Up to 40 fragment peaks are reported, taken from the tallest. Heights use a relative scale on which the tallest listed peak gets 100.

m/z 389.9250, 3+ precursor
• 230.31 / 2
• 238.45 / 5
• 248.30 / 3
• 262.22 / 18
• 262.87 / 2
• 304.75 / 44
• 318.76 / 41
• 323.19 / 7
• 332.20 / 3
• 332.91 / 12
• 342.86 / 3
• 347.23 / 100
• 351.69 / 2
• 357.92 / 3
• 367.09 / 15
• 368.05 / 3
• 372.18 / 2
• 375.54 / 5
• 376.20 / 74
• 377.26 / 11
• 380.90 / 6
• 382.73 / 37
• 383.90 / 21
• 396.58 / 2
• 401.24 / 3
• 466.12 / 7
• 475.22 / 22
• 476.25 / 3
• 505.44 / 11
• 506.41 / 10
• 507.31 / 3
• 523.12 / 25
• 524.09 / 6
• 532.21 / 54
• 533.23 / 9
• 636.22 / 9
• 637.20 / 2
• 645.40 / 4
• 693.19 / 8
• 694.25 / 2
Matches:
- (+229.16)-HVGLGVK(+229.16): near certain, 99%
Calculated monoisotopic mass: 1166.7541 Da
Error: -0.8 ppm
Matched intensity: 71%
Backbone bonds with an ion: 6 of 6
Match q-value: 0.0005
Protein: Small ribosomal subunit protein uS5 (RPS2, P15880)
Position in protein: 136-142
Species: Homo sapiens
Observed mass: 1166.753 Da
Residues the ladder does not order: none
Peak annotations: 376.20 (y_1) | 475.22 (y_2) | 532.21 (y_3) | 645.40 (y_4) | 323.19 (y_4^2) | 351.69 (y_5^2) | 401.24 (y_6^2) | 367.09 (b_1) | 466.12 (b_2) | 523.12 (b_3) | 262.22 (b_3^2) | 636.22 (b_4) | 318.76 (b_4^2) | 693.19 (b_5) | 347.23 (b_5^2) | 396.58 (b_6^2) | 368.05 (b_1+i) | 377.26 (y_1+i) | 476.25 (y_2+i) | 524.09 (b_3+i) | 533.23 (y_3+i) | 637.20 (b_4+i) | 694.25 (b_5+i)

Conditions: The sample was taken from Homo sapiens. Digest: trypsin. Spectra were acquired by CID fragmentation; the instrument was Orbitrap Fusion Lumos. Fragment m/z values are accurate only to about 0.5.